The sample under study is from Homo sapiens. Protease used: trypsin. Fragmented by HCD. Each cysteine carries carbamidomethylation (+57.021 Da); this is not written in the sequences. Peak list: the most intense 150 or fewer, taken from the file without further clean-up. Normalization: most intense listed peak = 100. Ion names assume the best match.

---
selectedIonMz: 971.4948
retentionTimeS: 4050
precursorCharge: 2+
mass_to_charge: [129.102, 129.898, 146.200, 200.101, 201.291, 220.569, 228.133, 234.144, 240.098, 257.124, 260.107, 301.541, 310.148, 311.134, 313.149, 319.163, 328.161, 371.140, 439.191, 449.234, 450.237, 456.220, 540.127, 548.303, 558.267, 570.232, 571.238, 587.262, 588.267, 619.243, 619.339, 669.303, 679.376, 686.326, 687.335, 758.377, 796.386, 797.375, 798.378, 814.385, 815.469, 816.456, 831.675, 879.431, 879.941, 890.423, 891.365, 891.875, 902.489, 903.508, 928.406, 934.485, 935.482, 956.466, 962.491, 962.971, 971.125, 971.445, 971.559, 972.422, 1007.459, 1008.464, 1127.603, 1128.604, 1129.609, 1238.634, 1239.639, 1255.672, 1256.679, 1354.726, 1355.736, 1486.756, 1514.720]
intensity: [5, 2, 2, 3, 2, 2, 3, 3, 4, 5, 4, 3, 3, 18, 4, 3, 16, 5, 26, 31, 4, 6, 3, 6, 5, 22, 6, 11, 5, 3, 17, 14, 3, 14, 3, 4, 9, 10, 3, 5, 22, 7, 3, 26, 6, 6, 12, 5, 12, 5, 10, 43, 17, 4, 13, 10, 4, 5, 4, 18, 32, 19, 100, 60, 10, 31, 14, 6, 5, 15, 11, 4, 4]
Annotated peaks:
234.144	y(2) +SK
449.234	y(4) +SQ
548.303	y(5) +V
619.339	y(6) +A
902.489	y(9) +SPV
1127.603	y(11) +PQ
1354.726	y(13) +VQ
200.101	b(2) +QA
328.161	b(3) +Q
456.220	b(4) +Q
587.262	b(5) +M
686.326	b(6) +V
814.385	b(7) +Q
129.102	y(1)-H2O
1238.634	y(12)-NH3
310.148	b(3)-H2O
311.134	b(3)-NH3
439.191	b(4)-NH3
570.232	b(5)-NH3
669.303	b(6)-NH3
228.133	internal VQ
257.124	internal QQ
260.107	internal QM
313.149	internal PQS
450.237	y(4) 13C
571.238	b(5)-NH3 13C
588.267	b(5) 13C
687.335	b(6) 13C
1128.604	y(11) 13C
1129.609	y(11) 13C2
1239.639	y(12)-NH3 13C
1355.736	y(13) 13C
Putative peptide: QAQQMVQPQSPVAVSQSK picked at isotope +1
Confidence in the match: 0.90
Mods: none | Elemental formula: C81H137N25O28S | Monoisotopic mass: 1939.9786 Da | Bond coverage: 11 of 17 | Taxon: Homo sapiens | Measured neutral mass: 1940.975 Da (M+1 peak)